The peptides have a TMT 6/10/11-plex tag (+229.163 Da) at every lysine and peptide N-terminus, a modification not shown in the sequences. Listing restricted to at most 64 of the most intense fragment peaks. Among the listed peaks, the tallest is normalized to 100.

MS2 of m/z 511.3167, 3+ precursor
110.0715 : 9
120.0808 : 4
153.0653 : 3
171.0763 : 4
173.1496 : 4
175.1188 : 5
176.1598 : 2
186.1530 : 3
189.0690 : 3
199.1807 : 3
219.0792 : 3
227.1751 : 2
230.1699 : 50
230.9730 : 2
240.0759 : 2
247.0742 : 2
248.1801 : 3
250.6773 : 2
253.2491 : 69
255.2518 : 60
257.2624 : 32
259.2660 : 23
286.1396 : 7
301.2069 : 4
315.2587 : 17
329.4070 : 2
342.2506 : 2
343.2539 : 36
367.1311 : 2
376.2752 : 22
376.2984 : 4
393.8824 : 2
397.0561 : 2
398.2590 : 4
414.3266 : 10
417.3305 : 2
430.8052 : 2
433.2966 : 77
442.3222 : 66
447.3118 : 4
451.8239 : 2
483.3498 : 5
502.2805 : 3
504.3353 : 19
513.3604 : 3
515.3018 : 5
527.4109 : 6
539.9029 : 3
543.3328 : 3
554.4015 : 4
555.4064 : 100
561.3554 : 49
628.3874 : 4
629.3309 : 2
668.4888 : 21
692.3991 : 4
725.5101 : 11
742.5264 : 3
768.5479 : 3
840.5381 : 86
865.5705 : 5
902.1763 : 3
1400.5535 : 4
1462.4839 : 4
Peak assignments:
mz,ion
555.4064,b3+
840.5381,b6+
433.2966,y2+
442.3222,b2+
230.1699,tag ion
561.3554,y4+
343.2539,b1+
376.2752,y1+
668.4888,b4+
504.3353,y3+
315.2587,a1+
725.5101,b5+
414.3266,a2+
286.1396,internal LGD
527.4109,a3+
692.3991,y5+
189.0690,internal MG
199.1807,internal LL-CO
219.0792,internal DM-CO
247.0742,internal DM
227.1751,internal LL
Suggested sequence: LVLLGDMGAGK - high, 99%
Molecular formula: C63[13C]8H124N14[15N]2O18S
Bonds covered: 10 of 10
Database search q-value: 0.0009

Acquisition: The sample comes from Lathyrus oleraceus subsp. oleraceus. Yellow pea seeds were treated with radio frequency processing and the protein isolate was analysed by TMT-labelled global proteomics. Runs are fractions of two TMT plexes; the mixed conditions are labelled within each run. Sample details: material: seed protein isolate. Digestion enzyme: trypsin. The mass spectrometer used for acquisition was Q Exactive.